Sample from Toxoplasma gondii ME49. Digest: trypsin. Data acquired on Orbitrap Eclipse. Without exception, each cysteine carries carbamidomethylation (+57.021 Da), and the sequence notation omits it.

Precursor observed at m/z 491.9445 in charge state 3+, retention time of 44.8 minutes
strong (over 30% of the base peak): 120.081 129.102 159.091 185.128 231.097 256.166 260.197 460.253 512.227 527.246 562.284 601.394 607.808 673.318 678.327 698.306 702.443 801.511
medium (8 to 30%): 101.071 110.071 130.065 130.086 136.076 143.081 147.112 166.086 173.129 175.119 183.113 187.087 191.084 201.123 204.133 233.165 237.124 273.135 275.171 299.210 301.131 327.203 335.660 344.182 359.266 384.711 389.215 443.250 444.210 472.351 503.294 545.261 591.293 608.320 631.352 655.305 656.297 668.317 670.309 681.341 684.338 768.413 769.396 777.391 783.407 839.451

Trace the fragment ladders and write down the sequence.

For the precursor at m/z 491.9445 in charge state 3+, the neutral mass is 1472.812 Da.

Reading the y ions from the C-terminus, with water plus a proton (19.018) as the start:
y1 147.112: +128.094 = K
y2 260.197: +113.085 = L/I
y3 359.266: +99.069 = V
y4 472.351: +113.085 = L/I
y5 601.394: +129.043 = E
y6 702.443: +101.049 = T
y7 801.511: +99.068 = V
MH+ exceeds the last y ion by 672.31, corresponding to a gap, left open

b ions read from the N-terminal end; the starting point is a proton (1.007):
b(n) 444.210: +443.203 = a gap, left open
b(n) 545.261: +101.051 = T
b(n) 673.318: +128.057 = Q

Putting the steps together: [443.203 Da]TQVTELVLK. This is not a full sequence. L = Leu or Ile.

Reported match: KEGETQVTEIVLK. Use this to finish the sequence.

443.203 = KEGE (calculated 443.202)
Total: 1472.809 Da calculated, 1472.812 Da from the precursor.

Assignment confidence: 99%
Peak annotations:
| m/z | ion |
|---|---|
| 101.071 | immonium Q |
| 129.102 | y1-H2O |
| 130.086 | y1-NH3 |
| 147.112 | y1 |
| 260.197 | y2 |
| 273.135 | b5++ |
| 344.182 | int. TEI |
| 359.266 | y3 |
| 443.250 | int. VTEI |
| 444.210 | b4 |
| 472.351 | y4 |
| 527.246 | b5-H2O |
| 545.261 | b5 |
| 601.394 | y5 |
| 655.305 | b6-H2O |
| 656.297 | b6-NH3 |
| 673.318 | b6 |
| 702.443 | y6 |
| 801.511 | y7 |